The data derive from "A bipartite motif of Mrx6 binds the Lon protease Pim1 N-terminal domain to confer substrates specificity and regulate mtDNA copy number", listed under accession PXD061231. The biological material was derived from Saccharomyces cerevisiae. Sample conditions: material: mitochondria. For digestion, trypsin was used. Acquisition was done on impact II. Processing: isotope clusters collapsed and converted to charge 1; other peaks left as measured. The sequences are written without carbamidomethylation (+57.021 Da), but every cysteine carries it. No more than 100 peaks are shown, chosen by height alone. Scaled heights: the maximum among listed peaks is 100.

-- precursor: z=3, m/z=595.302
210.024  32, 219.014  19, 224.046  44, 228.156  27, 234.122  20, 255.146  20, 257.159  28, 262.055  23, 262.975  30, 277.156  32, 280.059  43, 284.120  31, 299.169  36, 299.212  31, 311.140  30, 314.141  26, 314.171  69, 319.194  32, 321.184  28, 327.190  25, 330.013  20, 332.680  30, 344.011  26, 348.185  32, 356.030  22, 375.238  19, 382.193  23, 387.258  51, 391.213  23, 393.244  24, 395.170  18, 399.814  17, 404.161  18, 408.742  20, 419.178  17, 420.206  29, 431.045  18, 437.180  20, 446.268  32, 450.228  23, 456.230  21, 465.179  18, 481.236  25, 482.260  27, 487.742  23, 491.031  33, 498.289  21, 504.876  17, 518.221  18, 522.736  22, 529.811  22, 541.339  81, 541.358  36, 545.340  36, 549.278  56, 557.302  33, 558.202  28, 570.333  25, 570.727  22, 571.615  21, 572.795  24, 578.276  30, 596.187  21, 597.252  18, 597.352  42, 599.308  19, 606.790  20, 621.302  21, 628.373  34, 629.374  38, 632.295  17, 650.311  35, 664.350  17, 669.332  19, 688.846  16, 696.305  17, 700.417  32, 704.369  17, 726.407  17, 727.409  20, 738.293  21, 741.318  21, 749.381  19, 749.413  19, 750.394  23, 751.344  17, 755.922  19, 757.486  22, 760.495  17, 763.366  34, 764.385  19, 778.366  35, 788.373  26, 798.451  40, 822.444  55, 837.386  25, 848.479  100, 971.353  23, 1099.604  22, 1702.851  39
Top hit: ALEMGFLYCASGPLVR [60%]
Measured neutral mass: 1782.884 Da
Fragment annotation:
mz,ion
257.159,y2-NH3+
314.171,b3+
541.339,y5+
628.373,y6+